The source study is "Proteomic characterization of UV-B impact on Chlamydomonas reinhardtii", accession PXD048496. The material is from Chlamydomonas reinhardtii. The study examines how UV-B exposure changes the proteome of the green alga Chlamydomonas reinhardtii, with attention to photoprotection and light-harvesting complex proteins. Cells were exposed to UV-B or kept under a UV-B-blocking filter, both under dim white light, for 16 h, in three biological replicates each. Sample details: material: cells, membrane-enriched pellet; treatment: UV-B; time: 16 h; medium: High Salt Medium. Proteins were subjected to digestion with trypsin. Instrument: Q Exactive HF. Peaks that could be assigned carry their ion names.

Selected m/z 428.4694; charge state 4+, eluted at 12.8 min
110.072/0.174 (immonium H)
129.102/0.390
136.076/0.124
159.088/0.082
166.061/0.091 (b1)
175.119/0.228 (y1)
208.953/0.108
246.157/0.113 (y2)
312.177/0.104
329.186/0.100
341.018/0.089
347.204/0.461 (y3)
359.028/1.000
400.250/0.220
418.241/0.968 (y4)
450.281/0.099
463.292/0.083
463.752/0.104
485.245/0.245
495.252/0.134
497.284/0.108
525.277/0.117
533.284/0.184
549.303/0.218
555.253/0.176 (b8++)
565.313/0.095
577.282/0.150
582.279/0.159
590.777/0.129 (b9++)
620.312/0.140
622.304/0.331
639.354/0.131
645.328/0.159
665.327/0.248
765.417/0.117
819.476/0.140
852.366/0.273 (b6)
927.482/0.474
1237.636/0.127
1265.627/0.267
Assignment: [+27.9949]-HWKENEKEAIATAR
Confidence: 0.85
Could also be: none close
Modified residues: formylation on the N-terminus
Formula: C74H115N23O24
Theoretical neutral mass: 1709.8485 Da
Precursor mass error: -0.0 ppm
Intensity explained: 30%
Neutral mass: 1709.848 Da
Order not fixed by the main ion series: W2-E6, K7-E8